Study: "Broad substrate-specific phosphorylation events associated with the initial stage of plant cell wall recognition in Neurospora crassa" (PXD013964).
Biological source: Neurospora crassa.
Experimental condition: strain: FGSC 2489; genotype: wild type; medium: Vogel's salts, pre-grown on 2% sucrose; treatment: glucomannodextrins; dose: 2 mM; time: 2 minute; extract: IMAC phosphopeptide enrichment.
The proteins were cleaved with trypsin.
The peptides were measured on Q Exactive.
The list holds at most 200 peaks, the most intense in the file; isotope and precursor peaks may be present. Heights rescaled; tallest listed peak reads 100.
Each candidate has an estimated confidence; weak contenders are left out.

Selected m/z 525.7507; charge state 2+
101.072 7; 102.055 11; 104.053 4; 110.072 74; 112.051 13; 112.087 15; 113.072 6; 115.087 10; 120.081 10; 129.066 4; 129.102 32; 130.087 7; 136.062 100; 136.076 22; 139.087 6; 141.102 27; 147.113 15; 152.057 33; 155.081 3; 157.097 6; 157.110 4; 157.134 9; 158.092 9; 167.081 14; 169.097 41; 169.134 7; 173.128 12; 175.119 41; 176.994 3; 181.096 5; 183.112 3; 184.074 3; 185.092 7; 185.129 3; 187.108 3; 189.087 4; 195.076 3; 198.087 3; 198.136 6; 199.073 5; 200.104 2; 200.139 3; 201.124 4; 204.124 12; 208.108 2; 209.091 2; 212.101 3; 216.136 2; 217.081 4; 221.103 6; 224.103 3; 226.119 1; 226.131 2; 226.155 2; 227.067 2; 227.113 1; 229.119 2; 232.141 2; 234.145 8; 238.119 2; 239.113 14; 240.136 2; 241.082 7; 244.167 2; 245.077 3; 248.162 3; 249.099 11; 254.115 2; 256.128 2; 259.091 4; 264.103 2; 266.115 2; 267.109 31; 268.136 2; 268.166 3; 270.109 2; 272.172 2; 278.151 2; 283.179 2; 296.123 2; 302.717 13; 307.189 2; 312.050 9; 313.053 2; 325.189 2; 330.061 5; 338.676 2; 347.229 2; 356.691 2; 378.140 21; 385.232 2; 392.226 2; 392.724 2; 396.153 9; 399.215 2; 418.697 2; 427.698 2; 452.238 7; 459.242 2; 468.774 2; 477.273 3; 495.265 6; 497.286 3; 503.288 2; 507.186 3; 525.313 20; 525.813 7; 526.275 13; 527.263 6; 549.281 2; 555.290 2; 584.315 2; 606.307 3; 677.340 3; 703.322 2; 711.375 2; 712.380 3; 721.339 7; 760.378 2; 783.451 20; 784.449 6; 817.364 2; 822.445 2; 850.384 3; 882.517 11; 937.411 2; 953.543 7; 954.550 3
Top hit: LSEDGSDLSK
P(correct): 90%
Competing matches: none
Chemical formula: C42H71N11O20
Monoisotopic mass: 1049.4877 Da
Error: -0.8 ppm
Matched intensity: 12%
Backbone bonds with an ion: 8 of 9
Protein: Sulfite reductase [NADPH] subunit beta (cys-4, Q7S8U6)
Location: 571-580
Organism: Neurospora crassa
Neutral mass: 1049.487 Da
Residues the ladder does not order: S6-D7
Peak annotations: 102.055 [immonium E] | 129.102 [y1-H2O] | 130.087 [y1-NH3] | 147.113 [y1] | 173.128 [a2] | 183.112 [b2-H2O] | 201.124 [b2] | 216.136 [y2-H2O] | 234.145 [y2] | 347.229 [y3] | 549.281 [y5] | 606.307 [y6] | 703.322 [y7-H2O] | 721.339 [y7] | 817.364 [b8] | 850.384 [y8] | 937.411 [y9]